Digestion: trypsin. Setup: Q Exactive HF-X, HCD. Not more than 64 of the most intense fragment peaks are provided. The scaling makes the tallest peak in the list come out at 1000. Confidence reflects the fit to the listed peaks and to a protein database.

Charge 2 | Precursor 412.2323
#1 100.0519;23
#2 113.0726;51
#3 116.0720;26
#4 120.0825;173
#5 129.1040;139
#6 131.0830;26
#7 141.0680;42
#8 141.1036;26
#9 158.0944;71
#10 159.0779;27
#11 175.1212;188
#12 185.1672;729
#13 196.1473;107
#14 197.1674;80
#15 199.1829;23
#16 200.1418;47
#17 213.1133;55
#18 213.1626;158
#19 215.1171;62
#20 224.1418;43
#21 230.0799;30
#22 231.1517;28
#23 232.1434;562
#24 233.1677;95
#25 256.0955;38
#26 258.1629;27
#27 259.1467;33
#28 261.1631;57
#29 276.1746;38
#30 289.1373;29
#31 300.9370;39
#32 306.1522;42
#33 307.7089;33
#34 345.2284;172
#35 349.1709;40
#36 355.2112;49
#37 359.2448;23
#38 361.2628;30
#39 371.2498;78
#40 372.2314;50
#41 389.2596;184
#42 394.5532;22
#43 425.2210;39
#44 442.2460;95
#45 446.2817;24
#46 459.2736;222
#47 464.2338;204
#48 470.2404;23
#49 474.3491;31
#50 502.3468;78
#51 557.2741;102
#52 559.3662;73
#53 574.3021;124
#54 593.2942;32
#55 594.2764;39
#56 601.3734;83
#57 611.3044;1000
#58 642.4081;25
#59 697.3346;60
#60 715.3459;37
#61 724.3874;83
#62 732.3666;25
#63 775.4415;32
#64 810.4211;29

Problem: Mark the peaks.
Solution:
mz,ion
175.12,y1 +R
464.23,y4 +GTM
611.30,y5 +F
306.15,y5(2+)
724.39,y6 +I
213.16,b2 +VI
158.09,y1-NH3
289.14,y2-NH3
593.29,y5-H2O
594.28,y5-NH3
185.17,a2
131.08,GT-CO internal
141.07,GT-H2O internal
159.08,GT internal
233.17,IF-CO internal
261.16,IF internal
120.08,Imm-F

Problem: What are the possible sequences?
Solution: VIFGTMR
Probability: 95%
Further peaks fit a co-eluting peptide: KFILGTDNIGR (3+, m/z 411.91): y2 232.14, b2 276.17, y3 345.23, b3 389.26, y4 459.27, b4 502.35, b5 559.37, y5 574.30, b7 775.44